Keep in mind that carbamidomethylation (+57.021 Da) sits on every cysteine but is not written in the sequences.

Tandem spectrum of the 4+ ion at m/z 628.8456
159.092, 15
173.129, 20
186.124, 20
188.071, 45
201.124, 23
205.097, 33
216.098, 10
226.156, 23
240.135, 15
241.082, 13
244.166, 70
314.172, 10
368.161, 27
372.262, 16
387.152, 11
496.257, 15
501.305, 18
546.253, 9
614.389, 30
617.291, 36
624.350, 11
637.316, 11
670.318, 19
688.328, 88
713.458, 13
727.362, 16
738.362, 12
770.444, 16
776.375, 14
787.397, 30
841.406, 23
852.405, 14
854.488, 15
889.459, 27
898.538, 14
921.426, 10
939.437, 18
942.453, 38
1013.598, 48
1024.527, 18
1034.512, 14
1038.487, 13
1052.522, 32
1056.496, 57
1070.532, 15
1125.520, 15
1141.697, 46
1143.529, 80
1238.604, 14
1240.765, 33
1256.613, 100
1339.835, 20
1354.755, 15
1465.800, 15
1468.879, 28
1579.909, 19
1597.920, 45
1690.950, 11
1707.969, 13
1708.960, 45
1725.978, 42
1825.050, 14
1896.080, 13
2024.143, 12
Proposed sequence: GKSSEGAAVQEEVVKGDKVIEKPK - 0.99
PTMs: none
Monoisotopic mass: 2511.3544 Da
Bond coverage: 17 of 23
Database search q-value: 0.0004
Precursor neutral mass: 2511.353 Da
Residues whose order the peaks leave open: G1-K2, S3-E5, G16-K18, P23-K24
Peak identities: 688.328 [b8] | 244.166 [y2] | 1013.598 [y9] | 1141.697 [y10] | 1597.920 [y14] | 1708.960 [y15-NH3] | 1725.978 [y15] | 617.291 [b7] | 1240.765 [y11] | 614.389 [y5] | 787.397 [b9] | 1468.879 [y13] | 226.156 [y2-H2O] | 1339.835 [y12] | 186.124 [b2] | 670.318 [b8-H2O] | 1579.909 [y14-H2O] | 501.305 [y4] | 372.262 [y3] | 854.488 [y15-H2O(2+)] | 1825.050 [y16] | 713.458 [y6] | 1707.969 [y15-H2O] | 1896.080 [y17] | 2024.143 [y19] | 624.350 [precursor-H2O(4+)] | 387.152 [internal QEE] | 546.253 [b6]

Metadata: The sample comes from Caenorhabditis elegans. Conditions of this sample: strain: syp-4::ha(ie29); gfp::cosa-1(meIs8); genotype: HA-tagged SYP-4, GFP-tagged COSA-1; material: meiotic nuclei from germline; time: young adult (48 hours after L1); medium: peptone-enriched nematode growth medium with E. coli OP50; treatment: bait: anti-HA antibody (SYP-4::HA); extract: anti-HA immunoprecipitation, in-gel digestion. The protease used was chymotrypsin.